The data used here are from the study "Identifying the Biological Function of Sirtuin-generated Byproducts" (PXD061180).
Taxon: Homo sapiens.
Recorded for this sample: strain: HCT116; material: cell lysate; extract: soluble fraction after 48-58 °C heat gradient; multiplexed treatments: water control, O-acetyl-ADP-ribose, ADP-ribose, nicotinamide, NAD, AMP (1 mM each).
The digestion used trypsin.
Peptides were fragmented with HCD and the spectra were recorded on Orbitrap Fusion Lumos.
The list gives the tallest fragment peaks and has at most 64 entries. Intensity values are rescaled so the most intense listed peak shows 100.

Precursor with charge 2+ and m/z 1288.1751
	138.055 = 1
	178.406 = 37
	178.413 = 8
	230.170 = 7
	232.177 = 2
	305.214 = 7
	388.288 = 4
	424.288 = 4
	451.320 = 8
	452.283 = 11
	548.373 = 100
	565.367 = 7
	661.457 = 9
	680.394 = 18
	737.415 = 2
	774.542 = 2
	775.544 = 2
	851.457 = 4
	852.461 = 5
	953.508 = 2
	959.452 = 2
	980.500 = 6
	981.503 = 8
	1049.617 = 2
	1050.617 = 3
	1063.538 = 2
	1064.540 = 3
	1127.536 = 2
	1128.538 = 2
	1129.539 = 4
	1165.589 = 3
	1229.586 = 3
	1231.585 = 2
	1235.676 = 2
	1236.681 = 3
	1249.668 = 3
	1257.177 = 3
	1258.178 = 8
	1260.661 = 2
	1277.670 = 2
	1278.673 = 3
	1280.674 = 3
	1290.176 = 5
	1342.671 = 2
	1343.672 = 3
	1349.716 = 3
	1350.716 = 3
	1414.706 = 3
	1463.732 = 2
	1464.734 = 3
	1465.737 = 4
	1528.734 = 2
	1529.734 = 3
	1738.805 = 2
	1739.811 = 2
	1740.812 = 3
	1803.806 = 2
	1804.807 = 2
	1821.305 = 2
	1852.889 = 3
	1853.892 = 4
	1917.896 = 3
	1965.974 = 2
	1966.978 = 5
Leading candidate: [TMTpro]-FLDGNEM[Oxidation]TLADC[Carbamidomethyl]NLLPK[TMTpro]
Posterior probability: 99%
Lower-ranked matches: -
Modified residues: a TMTpro tag on the N-terminus, oxidation on M7, carbamidomethylation on C12 and a TMTpro tag on K17 | Elemental formula: C100[13C]14H185N23[15N]4O35S2 | Precursor error: +1.5 ppm | Bonds covered: 11 of 16 | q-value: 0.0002 | Protein match: Chloride intracellular channel protein 4 (CLIC4, Q9Y696) | Protein positions: 178-194 | Precursor neutral mass: 2574.336 Da
Fragment assignments:
y1: 451.320
y2: 548.373
y3: 661.457
y4: 774.542
b1: 452.283
b2: 565.367
b3: 680.394
b4: 737.415
b5: 851.457
b6: 980.500
b7: 1127.536
b7-CH4SO: 1063.538
b9-CH4SO: 1277.670
b11-CH4SO: 1463.732
a1: 424.288
tag ion: 305.214
b7 iso1: 1128.538
b9-CH4SO iso1: 1278.673